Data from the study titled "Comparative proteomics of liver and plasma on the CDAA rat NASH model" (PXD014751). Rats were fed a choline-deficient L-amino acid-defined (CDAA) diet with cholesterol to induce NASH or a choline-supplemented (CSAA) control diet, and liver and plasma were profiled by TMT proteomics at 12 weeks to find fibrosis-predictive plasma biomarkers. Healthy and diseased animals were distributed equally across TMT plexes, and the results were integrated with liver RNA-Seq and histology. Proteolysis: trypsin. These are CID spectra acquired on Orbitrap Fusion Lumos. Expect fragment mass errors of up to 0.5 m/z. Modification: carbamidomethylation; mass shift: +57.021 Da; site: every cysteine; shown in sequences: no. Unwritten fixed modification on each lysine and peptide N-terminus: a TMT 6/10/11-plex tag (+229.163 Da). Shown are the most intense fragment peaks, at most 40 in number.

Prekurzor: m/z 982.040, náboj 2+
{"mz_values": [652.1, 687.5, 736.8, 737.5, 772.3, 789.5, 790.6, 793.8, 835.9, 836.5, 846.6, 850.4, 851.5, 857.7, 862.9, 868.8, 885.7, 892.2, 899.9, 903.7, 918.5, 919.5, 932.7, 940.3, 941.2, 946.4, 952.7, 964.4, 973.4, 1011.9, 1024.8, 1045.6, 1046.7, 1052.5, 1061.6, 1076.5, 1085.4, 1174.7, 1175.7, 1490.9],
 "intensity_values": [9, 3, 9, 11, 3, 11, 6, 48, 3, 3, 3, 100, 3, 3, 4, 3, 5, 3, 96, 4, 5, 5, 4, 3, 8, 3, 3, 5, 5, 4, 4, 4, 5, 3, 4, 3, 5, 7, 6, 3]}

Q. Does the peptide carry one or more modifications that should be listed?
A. Nope.

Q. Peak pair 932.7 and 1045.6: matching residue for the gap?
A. Subtraction gives 112.9, which matches the residue mass of leucine or isoleucine (L/I) (113.1).

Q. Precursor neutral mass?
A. Applying (m/z − 1.00728) × 2 yields 1962.065 Da.

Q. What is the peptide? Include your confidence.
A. MLAEDELRDAVLLVF (99%)

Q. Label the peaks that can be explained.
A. 932.7 = y8, 1045.6 = y9, 1174.7 = y10, 789.5 = b5, 918.5 = b6, 652.1 = b9(2+), 793.8 = b12(2+), 850.4 = b13(2+), 899.9 = b14(2+), 790.6 = b5 13C, 1175.7 = y10 13C

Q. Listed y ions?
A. y8, y9 and y10.

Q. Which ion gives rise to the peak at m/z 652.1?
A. The ion b9(2+) gives the peak at m/z 652.1; it corresponds to the first 9 residues (MLAEDELRD), charge 2+.

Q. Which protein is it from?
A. ADP-ribosylation factor 1 (Arf1, P84079), residues 110 to 124; the same sequence is also encoded elsewhere (other genes: 2).

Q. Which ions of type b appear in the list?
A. b5, b6, b9, b12, b13 and b14.